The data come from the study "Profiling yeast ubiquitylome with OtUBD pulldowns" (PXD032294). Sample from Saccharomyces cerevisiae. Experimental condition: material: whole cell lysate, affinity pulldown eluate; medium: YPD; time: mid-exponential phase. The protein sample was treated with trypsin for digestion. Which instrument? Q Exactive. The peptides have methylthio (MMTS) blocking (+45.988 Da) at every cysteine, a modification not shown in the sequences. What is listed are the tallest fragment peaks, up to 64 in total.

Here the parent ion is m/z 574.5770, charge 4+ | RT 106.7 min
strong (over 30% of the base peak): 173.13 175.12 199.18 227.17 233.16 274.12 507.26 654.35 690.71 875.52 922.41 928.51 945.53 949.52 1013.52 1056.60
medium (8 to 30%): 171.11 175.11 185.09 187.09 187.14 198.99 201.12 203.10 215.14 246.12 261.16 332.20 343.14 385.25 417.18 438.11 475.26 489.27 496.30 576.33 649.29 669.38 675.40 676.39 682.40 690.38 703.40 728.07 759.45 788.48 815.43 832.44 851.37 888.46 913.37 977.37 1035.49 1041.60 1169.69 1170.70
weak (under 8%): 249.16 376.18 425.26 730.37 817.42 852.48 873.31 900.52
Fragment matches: {"175.12": "y1", "425.26": "y3", "496.30": "y4", "682.40": "y6", "1013.52": "y9", "507.26": "y9++", "690.38": "y18+++", "728.07": "y19+++", "227.17": "b2", "928.51": "b8", "1041.60": "b9", "900.52": "b16++", "949.52": "y9-CH4SO", "475.26": "y9-CH4SO++", "199.18": "a2", "690.71": "y18+++ 13C"}
Matches:
1) ILSTLDRELLKPSM[Oxidation]SVALHR (prob. 90%)
Mods: oxidation on M14; Elemental formula: C100H175N29O30S; Monoisotopic mass: 2294.2780 Da; Matched intensity: 36%; Bonds covered: 9 of 19; From protein: 26S proteasome regulatory subunit 6B homolog (RPT3, P33298); Precursor neutral mass: 2294.279 Da